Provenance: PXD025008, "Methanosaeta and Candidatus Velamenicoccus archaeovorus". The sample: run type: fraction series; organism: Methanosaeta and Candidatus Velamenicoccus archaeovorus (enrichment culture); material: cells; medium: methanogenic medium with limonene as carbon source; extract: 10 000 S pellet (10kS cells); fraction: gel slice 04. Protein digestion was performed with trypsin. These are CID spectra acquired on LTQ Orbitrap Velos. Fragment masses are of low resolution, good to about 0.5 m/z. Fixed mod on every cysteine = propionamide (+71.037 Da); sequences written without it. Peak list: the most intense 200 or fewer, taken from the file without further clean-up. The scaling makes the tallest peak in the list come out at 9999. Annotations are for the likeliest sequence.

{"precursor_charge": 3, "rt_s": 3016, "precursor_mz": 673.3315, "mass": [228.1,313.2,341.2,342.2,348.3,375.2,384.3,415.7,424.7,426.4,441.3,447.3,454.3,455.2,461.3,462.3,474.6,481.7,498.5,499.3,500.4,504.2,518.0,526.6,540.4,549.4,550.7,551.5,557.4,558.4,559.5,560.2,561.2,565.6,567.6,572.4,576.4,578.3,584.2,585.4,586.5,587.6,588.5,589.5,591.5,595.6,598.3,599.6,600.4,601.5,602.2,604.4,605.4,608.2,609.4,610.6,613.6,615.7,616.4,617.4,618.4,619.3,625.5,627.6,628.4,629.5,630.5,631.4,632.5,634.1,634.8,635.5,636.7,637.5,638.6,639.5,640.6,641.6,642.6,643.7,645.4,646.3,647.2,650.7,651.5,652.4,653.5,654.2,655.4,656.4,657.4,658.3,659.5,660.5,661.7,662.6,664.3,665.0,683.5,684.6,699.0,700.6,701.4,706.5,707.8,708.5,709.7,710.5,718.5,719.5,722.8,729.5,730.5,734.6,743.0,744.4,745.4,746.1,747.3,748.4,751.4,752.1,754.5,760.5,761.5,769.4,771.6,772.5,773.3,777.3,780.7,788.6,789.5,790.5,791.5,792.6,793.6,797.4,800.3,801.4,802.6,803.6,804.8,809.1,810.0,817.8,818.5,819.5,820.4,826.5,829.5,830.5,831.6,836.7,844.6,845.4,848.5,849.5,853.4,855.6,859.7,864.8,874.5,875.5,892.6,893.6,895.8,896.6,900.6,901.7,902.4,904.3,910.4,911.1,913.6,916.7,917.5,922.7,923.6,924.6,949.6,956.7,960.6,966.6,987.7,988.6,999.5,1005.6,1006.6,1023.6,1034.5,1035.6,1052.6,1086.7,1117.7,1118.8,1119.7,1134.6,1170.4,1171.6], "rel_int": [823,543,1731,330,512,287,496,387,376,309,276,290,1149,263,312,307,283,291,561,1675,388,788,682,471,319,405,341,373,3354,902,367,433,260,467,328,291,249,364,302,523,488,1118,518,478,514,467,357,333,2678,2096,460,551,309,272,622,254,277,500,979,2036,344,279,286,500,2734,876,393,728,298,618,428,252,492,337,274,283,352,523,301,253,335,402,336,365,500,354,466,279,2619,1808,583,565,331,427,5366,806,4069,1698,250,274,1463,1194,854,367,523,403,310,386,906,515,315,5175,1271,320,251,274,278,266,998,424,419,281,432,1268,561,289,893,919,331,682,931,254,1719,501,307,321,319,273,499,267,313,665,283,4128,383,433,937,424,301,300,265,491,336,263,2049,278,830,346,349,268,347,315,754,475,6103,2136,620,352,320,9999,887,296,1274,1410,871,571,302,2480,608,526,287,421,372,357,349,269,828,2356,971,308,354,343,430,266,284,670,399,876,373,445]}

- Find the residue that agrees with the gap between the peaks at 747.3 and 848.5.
  Gap 101.2: threonine (T), residue mass 101.0.

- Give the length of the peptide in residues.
  The peptide is 18 residues long.

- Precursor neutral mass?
  That works out to 2016.973 Da: (m/z − 1.00728) × 3.

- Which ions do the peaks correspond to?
  y4 (499.3); y6 (747.3); y7 (848.5); y9 (1052.6); y13²⁺ (789.5); y16²⁺ (910.4); b3 (313.2); b5 (441.3); b6 (604.4); b7 (718.5); b10 (1023.6); b14²⁺ (760.5); b15²⁺ (809.1); b17²⁺ (922.7); y15-H2O²⁺ (844.6); y16-H2O²⁺ (901.7); b17-H2O²⁺ (913.6); y5 or y10²⁺ (600.4); y4 M+1 (500.4); b7 M+1 (719.5); y6 M+1 (748.4); y7 M+1 (849.5)

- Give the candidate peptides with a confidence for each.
  - VVNAGYNTFGFTM(ox)TPQVR: 99%

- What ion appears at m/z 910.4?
  You are looking at y16²⁺ at m/z 910.4, which corresponds to the last 16 residues (NAGYNTFGFTMTPQVR), charge 2+.

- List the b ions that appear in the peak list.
  b3, b5, b6, b7, b10, b14, b15 and b17.

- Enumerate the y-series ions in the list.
  y4, y6, y7, y9, y13 and y16.

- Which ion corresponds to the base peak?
  The annotation at m/z 901.7 is y16-H2O²⁺, which stands for the last 16 residues (NAGYNTFGFTMTPQVR), charge 2+ after loss of water.